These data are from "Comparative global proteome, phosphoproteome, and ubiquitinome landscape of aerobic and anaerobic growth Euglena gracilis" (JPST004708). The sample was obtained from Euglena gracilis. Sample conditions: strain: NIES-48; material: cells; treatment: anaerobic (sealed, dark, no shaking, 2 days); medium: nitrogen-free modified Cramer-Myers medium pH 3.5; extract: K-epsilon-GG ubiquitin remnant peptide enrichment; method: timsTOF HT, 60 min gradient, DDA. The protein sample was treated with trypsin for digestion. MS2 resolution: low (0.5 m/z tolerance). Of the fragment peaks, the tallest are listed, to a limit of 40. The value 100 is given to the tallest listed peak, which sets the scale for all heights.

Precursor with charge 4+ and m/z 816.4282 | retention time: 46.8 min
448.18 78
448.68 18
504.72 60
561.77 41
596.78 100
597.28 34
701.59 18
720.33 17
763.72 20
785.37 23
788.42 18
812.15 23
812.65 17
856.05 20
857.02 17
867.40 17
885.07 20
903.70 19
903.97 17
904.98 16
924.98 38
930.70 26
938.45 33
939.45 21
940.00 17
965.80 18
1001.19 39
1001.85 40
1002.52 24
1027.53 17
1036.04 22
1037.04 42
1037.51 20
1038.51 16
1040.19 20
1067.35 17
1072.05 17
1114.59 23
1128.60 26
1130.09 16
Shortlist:
#1 DGQTREHALLAYTLGVKQMIVATNKFDDK: 0.90
Modified residues: none
Calculated mass: 3261.6816 Da
Mass error: +0.6 ppm
Matched intensity: 51%
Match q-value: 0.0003
Measured neutral mass: 3261.684 Da
Residues the ladder does not order: D1-A8, Y12-T13, G15-I20, T23-D27, D28-K29
Fragment annotation: b8^2+ (448.18), b9^2+ (504.72), b10^2+ (561.77), b11^2+ (596.78), b14^2+ (785.37), prec-H2O^4+ (812.15), y7 (867.40), y16^2+ (903.97), y8 (938.45), y8 13C (939.45), b27^3+ (1001.19), y18^2+ (1036.04), y9 (1037.51), y9 13C (1038.51), y19^2+ (1072.05), y20^2+ (1128.60)